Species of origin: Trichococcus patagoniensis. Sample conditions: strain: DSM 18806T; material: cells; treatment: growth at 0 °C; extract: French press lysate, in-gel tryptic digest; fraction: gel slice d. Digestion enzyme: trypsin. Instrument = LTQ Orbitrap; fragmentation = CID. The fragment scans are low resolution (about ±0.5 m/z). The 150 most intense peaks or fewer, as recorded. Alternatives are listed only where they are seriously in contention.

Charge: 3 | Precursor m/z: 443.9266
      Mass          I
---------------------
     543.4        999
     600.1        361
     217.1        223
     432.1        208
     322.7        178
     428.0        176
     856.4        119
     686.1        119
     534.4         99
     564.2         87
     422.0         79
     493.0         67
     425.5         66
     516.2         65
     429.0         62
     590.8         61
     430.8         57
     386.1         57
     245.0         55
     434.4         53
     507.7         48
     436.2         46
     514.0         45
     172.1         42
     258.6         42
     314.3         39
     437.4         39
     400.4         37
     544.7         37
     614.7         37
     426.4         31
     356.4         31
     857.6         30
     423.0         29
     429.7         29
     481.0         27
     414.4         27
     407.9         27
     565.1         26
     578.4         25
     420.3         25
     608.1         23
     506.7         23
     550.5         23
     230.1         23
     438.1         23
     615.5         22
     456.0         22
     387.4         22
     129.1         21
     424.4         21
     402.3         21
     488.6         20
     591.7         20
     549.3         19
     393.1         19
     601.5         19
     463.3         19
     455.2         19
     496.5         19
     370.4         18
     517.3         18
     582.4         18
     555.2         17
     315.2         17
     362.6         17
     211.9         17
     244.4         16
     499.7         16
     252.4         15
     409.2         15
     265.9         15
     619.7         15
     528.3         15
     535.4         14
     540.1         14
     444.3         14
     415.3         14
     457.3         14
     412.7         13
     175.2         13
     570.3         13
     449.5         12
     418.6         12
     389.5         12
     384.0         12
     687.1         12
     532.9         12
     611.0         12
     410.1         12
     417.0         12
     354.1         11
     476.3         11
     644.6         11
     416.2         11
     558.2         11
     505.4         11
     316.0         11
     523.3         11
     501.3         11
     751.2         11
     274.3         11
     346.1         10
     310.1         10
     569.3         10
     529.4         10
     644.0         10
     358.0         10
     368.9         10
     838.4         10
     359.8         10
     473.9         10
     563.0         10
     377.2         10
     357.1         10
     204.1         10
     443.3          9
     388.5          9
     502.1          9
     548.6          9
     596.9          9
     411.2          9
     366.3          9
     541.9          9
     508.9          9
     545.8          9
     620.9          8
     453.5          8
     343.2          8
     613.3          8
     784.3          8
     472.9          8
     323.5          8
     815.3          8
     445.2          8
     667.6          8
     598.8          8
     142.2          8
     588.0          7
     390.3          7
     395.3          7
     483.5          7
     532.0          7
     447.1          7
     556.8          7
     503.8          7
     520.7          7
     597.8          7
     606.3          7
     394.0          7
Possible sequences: {"MITKPDKNKVR": 0.99}
Mods: none
Error: -1.4 ppm
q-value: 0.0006
Source protein: Large ribosomal subunit protein uL18 (rplR, A0A2T5IP88)
Residues: 1-11
Organism: Trichococcus patagoniensis
Marked peaks: 217.1 [a2], 245.0 [b2], 322.7 [y5(2+)], 402.3 [y3], 407.9 [b7(2+)], 516.2 [y4], 517.3 [y4+i], 534.4 [y9-H2O(2+)], 543.4 [y9(2+)], 578.4 [b10(2+)], 600.1 [y10(2+)], 686.1 [b6], 687.1 [b6+i], 856.4 [y7], 857.6 [y7+i]